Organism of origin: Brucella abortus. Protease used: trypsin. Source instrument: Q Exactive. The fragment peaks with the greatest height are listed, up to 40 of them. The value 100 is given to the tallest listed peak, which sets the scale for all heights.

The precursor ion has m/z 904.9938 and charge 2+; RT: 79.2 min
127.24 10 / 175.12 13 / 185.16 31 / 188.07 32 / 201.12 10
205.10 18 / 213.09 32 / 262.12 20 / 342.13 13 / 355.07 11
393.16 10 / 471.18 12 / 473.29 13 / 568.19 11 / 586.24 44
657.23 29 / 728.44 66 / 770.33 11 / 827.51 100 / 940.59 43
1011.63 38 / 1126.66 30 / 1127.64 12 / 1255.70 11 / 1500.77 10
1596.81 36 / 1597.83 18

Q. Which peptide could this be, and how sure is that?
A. IVPDEEDAIVAALNALR
P(correct): 99%

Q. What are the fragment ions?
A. y8 at 827.51; y7 at 728.44; y9 at 940.59; y10 at 1011.63; y15 at 1596.81; int PD at 213.09; a2 at 185.16; y11 at 1126.66; int PDEEDA at 657.23; y1 at 175.12; int PDE at 342.13; y4 at 473.29; int PDEE at 471.18; y12 at 1255.70

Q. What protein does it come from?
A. CinA-related protein (BruAb1_1053, Q57D83), residues 49 to 65.

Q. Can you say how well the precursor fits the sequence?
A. The m/z should be 904.9913 in theory, so the error is +2.8 ppm.